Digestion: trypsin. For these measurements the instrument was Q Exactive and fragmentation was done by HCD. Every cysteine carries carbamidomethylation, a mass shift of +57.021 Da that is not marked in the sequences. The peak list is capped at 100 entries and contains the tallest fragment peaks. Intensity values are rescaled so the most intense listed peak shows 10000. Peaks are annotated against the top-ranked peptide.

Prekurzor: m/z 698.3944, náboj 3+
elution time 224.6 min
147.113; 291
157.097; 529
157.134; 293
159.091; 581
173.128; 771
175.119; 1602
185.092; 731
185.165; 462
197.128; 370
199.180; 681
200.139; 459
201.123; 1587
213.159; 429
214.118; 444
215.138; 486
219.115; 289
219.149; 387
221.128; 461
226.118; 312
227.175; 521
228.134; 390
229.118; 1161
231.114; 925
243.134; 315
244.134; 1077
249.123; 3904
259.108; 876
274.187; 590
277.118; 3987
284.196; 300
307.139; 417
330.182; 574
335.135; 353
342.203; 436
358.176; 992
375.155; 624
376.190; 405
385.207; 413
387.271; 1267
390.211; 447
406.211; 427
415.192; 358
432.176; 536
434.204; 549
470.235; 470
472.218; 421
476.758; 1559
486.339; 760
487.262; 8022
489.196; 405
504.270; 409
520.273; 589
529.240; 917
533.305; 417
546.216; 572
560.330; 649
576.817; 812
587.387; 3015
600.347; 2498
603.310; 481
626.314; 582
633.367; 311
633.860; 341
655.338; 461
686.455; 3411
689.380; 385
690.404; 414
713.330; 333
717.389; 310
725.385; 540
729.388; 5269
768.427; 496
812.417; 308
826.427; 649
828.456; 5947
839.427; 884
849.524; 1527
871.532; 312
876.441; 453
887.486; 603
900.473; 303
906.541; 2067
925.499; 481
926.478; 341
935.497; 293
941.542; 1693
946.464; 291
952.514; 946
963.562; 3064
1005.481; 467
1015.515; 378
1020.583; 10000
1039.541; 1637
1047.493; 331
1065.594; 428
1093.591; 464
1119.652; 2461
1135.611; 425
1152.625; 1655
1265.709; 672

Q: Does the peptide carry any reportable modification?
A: No reportable modification.

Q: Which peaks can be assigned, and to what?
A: 173.128 a2 | 175.119 y1 | 201.123 b2 | 226.118 int. PAG | 244.134 y5++ | 342.203 int. LVE | 385.207 b4 | 390.211 y4 | 470.235 y5-NH3 | 487.262 y5 | 600.347 y6 | 729.388 y7 | 826.427 b9 | 828.456 y8 | 925.499 b10 | 941.542 y9 | 1039.541 b11 | 1152.625 b12 | 1265.709 b13

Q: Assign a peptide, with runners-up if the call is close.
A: LSPSPSSGLVNLLVEIPAGSR
Reliability: secure, 99%
Likely interfering peptide: EFVGGGYVTVLVR (2+, m/z 698.39): 274.187 y2 | 277.118 b2 | 387.271 y3 | 486.339 y4 | 587.387 y5 | 686.455 y6 | 849.524 y7 | 906.541 y8 | 963.562 y9 | 1020.583 y10 | 1119.652 y11